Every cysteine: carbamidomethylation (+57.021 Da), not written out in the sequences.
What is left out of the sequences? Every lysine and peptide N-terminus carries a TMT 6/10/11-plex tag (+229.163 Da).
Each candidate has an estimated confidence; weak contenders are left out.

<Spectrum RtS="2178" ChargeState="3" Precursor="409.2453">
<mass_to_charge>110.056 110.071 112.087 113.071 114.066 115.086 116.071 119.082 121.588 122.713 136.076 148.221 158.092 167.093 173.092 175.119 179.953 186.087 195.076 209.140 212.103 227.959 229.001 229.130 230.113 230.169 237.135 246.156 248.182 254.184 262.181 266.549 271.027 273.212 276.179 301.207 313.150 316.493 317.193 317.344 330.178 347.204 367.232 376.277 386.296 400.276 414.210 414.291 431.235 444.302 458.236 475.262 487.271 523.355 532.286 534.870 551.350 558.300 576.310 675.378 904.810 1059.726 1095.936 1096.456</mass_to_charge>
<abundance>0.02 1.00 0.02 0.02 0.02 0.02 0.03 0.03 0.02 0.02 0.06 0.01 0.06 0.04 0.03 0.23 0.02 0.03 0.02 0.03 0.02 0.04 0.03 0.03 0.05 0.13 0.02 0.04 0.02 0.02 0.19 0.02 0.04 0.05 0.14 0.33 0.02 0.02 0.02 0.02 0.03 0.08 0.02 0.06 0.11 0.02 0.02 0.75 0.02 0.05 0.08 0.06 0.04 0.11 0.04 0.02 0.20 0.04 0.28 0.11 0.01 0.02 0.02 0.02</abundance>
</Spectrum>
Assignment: ALHVTQTAR (firm, 99%)
Modifications: only the fixed ones
Explained intensity: 79%
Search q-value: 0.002
Specificity: one end was not made by the enzyme
Annotated peaks:
imm. H 110.071
imm. R-NH3 112.087
y1-NH3 158.092
int TA 173.092
y1 175.119
int HV-CO 209.140
int TQ-H2O 212.103
y2-NH3 229.130
int TQ 230.113
whole tag 230.169
int HV 237.135
y2 246.156
a1 273.212
b3++ 276.179
b1 301.207
y3-NH3 330.178
y3 347.204
b5-H2O++ 367.232
a2 386.296
b2 414.291
y4-NH3 458.236
y4 475.262
a3 523.355
b3 551.350
y5-H2O 558.300
y5 576.310
y6 675.378

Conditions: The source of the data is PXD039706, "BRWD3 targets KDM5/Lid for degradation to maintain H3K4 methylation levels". The sample was taken from Drosophila melanogaster. Experimental condition: material: embryos; time: 18-24 h after egg laying; extract: anti-HA immunoprecipitation; mixed conditions: BRWD3-HA IP and Oregon-R control IP, 3 replicates each. The digesting enzyme was trypsin. MS instrument: Orbitrap Fusion | fragmentation: HCD.